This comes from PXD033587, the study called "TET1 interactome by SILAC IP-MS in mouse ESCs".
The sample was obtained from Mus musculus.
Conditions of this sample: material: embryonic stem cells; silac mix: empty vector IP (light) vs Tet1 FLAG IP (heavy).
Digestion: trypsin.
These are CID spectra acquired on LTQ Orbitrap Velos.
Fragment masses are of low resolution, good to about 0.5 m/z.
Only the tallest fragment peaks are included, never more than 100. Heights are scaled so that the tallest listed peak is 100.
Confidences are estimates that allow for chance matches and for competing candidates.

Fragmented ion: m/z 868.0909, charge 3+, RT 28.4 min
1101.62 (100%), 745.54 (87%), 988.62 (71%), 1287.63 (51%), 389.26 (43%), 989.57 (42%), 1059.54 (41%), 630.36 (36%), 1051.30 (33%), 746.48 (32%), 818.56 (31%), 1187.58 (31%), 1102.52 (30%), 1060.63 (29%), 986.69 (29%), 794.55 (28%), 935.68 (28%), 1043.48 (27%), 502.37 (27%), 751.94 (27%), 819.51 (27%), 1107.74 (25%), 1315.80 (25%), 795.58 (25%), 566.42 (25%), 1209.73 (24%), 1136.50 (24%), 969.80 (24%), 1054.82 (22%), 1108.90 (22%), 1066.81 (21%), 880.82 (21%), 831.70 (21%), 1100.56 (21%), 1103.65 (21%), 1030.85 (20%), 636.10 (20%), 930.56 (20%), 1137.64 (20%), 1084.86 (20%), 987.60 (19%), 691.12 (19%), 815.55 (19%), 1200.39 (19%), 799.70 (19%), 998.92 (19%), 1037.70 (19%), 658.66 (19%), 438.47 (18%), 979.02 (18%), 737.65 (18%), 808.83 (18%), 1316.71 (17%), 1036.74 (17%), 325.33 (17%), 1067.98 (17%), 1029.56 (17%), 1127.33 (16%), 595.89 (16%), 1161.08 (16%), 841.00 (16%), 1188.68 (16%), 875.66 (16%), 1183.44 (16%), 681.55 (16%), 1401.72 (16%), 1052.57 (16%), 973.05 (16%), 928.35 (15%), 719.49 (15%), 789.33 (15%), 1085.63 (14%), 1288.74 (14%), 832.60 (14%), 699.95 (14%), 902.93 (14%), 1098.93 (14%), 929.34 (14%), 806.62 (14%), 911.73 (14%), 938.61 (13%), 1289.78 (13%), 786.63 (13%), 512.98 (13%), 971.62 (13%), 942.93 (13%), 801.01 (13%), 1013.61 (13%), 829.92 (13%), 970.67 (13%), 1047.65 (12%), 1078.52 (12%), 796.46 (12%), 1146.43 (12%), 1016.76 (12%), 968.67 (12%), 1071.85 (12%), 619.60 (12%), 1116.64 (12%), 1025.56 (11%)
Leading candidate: YTEHSTVGLAQQWDQLDQLGM[+15.9949]R[+10.0083], probability 99%
Calculated mass: 2601.2157 Da
Error: +13.5 ppm
Intensity explained: 42%
Bond coverage: 15 of 21
Neutral mass: 2601.251 Da
Residues whose order the peaks leave open: Y1-H4, S5-T6, Q15-L16, G20-M21
Explained peaks: y9 1101.62, y6 745.54, b9 988.62, y10 1287.63, y3 389.26, b9 13C 989.57, b10 1059.54, y5 630.36, b18²⁺ 1051.30, y6 13C 746.48, b7 818.56, b11 1187.58, y9 13C 1102.52, b10 13C 1060.63, y8 986.69, y4 502.37, b19²⁺ 1107.74, b12 1315.80, b21²⁺ 1209.73, y8 13C 987.60, b12²⁺ 658.66, b8²⁺ 438.47, b12 13C 1316.71, y18²⁺ 1036.74, b11 13C 1188.68, b6 719.49, y10 13C 1288.74